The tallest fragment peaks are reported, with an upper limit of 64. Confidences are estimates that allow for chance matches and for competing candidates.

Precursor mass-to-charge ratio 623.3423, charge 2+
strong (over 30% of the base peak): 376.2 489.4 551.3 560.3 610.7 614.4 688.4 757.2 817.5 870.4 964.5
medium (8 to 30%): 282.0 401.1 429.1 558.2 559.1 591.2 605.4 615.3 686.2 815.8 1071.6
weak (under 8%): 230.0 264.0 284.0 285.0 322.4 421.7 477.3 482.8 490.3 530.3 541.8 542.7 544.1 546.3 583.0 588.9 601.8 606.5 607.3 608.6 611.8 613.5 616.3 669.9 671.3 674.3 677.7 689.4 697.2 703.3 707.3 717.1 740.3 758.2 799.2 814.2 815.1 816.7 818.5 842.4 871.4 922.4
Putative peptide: SGHFEQAIK(tmt) (prob. 0.99)
Matched intensity: 71% | Residues the ladder does not order: S1-G2
Annotation:
ion	m/z
y7(2+)	551.3
prec-H2O(2+)	614.4
y1	376.2
y5	817.5
y2	489.4
y3	560.3
y6	964.5
b7	757.2
b8	870.4
y4	688.4
b5	558.2
b6	686.2
b4	429.1
b3	282.0
b5+i	559.1
b3-H2O	264.0
y4+i	689.4
b7-NH3	740.3
y2+i	490.3
b8+i	871.4
y6(2+)	482.8
y5+i	818.5
y4-NH3	671.3
a8	842.4
b7+i	758.2

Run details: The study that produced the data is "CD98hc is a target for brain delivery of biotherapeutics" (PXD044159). Origin (species): Homo sapiens. Protease: trypsin. Fragmentation: CID; instrument: Orbitrap Fusion. Expect fragment mass errors of up to 0.5 m/z.